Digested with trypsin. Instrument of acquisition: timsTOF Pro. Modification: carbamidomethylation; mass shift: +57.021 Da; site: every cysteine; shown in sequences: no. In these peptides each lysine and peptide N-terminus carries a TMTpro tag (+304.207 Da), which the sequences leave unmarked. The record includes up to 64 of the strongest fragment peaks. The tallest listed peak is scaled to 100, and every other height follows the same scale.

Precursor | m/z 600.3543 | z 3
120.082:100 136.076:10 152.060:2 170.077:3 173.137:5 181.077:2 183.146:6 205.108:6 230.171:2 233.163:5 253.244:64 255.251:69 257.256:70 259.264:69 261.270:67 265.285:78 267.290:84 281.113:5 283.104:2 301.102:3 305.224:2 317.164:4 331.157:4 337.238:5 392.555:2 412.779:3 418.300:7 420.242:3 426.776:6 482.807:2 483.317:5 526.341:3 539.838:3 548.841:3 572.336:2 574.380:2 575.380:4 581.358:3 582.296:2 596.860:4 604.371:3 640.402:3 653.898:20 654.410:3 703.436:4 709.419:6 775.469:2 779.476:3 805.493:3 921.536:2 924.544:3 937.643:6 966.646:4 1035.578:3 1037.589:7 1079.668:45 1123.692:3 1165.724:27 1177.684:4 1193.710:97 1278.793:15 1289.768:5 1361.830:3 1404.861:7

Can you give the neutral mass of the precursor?
The calculation (m/z − 1.00728) × 3 returns 1798.041 Da.

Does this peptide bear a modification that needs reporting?
No modification to report.

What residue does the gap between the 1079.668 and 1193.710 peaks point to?
Gap of 114.042 observed, consistent with residue mass 114.043 for asparagine (N).

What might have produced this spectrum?
DKLNNLVLFD
Conf.: firm, 99%

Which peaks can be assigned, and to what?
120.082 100 imm. F
136.076 10 ?
152.060 2 ?
170.077 3 ?
173.137 5 ?
181.077 2 ?
183.146 6 ?
205.108 6 ?
230.171 2 ?
233.163 5 ?
253.244 64 ?
255.251 69 ?
257.256 70 ?
259.264 69 ?
261.270 67 ?
265.285 78 ?
267.290 84 ?
281.113 5 y2
283.104 2 ?
301.102 3 ?
305.224 2 ?
317.164 4 ?
331.157 4 ?
337.238 5 ?
392.555 2 ?
412.779 3 ?
418.300 7 ?
420.242 3 b1
426.776 6 b2^2
482.807 2 ?
483.317 5 b3^2
526.341 3 ?
539.838 3 ?
548.841 3 ?
572.336 2 ?
574.380 2 ?
575.380 4 ?
581.358 3 ?
582.296 2 ?
596.860 4 ?
604.371 3 ?
640.402 3 ?
653.898 20 b6^2
654.410 3 ?
703.436 4 b7^2
709.419 6 ?
775.469 2 ?
779.476 3 ?
805.493 3 ?
921.536 2 ?
924.544 3 ?
937.643 6 a3
966.646 4 ?
1035.578 3 ?
1037.589 7 ?
1079.668 45 b4
1123.692 3 ?
1165.724 27 a5
1177.684 4 ?
1193.710 97 b5
1278.793 15 ?
1289.768 5 b6-NH3
1361.830 3 ?
1404.861 7 ?

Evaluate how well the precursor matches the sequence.
-4.2 ppm, based on a calculated m/z of 600.3568.

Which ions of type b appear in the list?
b1, b2, b3, b4, b5, b6 and b7.

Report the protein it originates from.
40S ribosomal protein S25 (Rps25, A0A061I1P3), residues 42 to 51; it is shared, with other genes numbering 7.

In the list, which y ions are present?
y2.